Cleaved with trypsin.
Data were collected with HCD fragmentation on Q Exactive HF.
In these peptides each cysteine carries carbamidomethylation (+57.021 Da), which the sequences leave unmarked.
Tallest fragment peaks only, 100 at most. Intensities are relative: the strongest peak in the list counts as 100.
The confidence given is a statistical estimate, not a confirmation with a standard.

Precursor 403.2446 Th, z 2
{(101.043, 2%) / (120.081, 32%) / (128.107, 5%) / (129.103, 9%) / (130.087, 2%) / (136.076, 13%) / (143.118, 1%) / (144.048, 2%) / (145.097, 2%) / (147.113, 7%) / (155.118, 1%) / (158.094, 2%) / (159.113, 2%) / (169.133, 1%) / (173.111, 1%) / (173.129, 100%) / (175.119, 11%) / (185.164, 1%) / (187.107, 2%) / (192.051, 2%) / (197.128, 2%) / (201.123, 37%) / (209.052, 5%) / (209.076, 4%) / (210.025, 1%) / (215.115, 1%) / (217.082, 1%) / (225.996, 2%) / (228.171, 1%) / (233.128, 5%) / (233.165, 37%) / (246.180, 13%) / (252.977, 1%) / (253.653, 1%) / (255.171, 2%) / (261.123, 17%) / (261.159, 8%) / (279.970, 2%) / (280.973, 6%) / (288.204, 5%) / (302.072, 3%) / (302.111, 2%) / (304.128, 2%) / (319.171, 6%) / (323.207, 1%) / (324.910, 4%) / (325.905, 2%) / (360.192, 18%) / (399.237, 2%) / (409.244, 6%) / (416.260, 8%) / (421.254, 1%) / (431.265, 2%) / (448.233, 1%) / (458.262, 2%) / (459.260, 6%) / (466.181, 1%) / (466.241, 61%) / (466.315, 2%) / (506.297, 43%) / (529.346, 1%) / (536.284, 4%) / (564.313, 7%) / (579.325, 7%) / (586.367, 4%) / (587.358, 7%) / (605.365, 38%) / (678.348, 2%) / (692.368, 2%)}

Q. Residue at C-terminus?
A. Lysine, written K.

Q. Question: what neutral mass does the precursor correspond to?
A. 804.475 Da, calculated as (m/z − 1.00728) × 2.

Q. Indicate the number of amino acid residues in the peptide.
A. Its length is 7 residues.

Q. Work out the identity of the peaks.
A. 147.113 is y1, 246.180 is y2, 409.244 is y3, 506.297 is y4, 253.653 is y4++, 605.365 is y5, 201.123 is b2, 129.103 is y1-H2O, 130.087 is y1-NH3, 228.171 is y2-H2O, 173.129 is a2, 169.133 is int(VP-CO), 197.128 is int(VP), 233.128 is int(PY-CO), 261.123 is int(PY), 360.192 is int(VPY), 459.260 is int(VPYV), 136.076 is Y immonium

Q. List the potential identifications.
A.
1) SIVPYVK (secure)
Apparently also in the isolation window: KLSEYGLQLR (3+, m/z 402.90): 175.119 is y1, 288.204 is y2, 416.260 is y3, 458.262 is b4, 529.346 is y4, 586.367 is y5, 678.348 is b6